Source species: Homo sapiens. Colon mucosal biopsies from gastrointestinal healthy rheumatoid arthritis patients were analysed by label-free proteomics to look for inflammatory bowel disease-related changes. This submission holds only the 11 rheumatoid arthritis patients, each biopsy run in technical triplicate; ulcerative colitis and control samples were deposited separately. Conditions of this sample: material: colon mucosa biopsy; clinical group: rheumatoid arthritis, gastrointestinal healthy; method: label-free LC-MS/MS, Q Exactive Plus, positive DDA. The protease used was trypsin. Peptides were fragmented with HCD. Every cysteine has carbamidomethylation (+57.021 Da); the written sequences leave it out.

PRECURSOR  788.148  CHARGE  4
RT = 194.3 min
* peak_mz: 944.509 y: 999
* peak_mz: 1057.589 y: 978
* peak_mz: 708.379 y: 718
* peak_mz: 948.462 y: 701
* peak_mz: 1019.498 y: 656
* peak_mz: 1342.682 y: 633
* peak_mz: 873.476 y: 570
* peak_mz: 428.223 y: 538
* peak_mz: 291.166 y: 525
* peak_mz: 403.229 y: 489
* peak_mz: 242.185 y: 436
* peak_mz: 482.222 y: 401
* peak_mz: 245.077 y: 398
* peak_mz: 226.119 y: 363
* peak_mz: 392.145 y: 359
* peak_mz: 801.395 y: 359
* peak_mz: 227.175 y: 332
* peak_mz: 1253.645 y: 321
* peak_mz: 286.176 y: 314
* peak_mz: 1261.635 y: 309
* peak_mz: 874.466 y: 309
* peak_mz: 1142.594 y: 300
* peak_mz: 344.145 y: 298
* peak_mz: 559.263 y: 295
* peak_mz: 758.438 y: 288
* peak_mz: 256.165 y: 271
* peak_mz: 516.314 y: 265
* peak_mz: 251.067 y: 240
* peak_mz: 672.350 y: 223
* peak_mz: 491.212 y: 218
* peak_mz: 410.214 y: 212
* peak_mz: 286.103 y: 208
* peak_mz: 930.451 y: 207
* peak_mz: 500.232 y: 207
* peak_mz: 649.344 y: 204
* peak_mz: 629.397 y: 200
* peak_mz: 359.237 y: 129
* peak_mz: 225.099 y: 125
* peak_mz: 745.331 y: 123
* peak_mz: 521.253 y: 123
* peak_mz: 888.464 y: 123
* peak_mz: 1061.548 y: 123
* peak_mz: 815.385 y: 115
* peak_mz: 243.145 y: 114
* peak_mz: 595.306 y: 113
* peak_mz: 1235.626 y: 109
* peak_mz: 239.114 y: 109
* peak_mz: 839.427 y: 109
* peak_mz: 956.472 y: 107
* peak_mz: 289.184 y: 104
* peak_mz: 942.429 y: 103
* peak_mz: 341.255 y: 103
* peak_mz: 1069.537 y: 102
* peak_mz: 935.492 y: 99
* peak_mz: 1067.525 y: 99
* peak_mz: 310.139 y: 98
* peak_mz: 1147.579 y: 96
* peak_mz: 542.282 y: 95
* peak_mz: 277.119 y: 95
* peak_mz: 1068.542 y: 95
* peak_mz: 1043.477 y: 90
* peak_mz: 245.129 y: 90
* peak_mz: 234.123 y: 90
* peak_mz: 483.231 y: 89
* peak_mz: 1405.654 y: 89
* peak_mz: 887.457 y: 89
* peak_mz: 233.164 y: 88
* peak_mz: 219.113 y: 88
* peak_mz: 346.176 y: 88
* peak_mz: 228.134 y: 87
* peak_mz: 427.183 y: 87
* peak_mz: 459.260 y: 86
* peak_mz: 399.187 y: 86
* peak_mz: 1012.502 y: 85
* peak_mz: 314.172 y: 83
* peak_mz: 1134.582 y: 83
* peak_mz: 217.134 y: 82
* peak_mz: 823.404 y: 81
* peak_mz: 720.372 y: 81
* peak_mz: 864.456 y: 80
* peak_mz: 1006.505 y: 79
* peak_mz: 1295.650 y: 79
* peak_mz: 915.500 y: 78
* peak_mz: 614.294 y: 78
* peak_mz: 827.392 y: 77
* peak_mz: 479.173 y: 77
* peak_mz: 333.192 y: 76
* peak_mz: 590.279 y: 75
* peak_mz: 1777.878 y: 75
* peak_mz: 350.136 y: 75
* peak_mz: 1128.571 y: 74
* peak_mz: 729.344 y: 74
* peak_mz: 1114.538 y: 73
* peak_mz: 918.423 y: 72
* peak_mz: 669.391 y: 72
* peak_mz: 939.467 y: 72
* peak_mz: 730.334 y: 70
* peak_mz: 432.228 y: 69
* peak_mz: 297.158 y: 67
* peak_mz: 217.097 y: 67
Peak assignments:
948.462  y8
1019.498  y9
428.223  y4
291.166  y3
242.185  b2
392.145  int. DEF
801.395  y7
1261.635  y11
344.145  int. VDE
559.263  y5
672.350  y6
491.212  int. VDEF
410.214  y4-H2O
930.451  y8-H2O
649.344  b11++
815.385  b14-NH3++
341.255  b3
350.136  int. SFD
Best match: IKVDEFVTHN[Deamidated]LSFDEINKAFELMHSGK
Match probability: 0.55
Could also be: IKVDEFVTHNLSFDEINKAFELMHSGK isolated at M+1 (prob. 0.35)
Deamidation and a 13C precursor both add about 1 Da.
Protein: Alcohol dehydrogenase class-3 (ADH5, P11766)
Organism: Homo sapiens
Precursor neutral mass: 3148.563 Da